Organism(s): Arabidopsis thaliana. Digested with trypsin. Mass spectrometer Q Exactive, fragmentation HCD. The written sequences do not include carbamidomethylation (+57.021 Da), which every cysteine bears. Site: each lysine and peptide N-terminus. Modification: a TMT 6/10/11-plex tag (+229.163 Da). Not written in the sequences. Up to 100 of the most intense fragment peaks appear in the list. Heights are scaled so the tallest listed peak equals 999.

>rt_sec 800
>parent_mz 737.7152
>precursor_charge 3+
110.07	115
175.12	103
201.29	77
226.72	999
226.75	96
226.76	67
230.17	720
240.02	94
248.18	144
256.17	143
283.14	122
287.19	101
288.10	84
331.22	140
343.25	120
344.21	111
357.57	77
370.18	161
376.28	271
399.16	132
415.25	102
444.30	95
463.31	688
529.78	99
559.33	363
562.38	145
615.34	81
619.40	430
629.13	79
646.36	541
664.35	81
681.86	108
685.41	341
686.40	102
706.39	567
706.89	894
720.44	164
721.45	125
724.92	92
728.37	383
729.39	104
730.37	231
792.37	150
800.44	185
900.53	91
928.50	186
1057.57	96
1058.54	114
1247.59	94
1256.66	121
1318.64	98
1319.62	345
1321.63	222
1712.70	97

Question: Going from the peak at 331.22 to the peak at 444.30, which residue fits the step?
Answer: The residue matching the gap of 113.08 is leucine or isoleucine (L/I), residue mass 113.08.

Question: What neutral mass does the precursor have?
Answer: The calculation (m/z − 1.00728) × 3 returns 2210.124 Da.

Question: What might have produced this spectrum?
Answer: {"TIDSPGQEETGM(+15.99)TGVSK": 0.99}

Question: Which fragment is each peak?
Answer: 230.17: tag ion | 283.14: internal PGQ | 331.22: b1 | 376.28: y1 | 444.30: b2 | 463.31: y2 | 559.33: b3 | 562.38: y3 | 619.40: y4 | 646.36: b4 | 720.44: y5 | 721.45: y5 iso1 | 800.44: b6 | 928.50: b7

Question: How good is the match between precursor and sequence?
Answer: A theoretical m/z of 737.7120 puts the error at +4.3 ppm.

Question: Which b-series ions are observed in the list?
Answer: b1, b2, b3, b4, b6 and b7.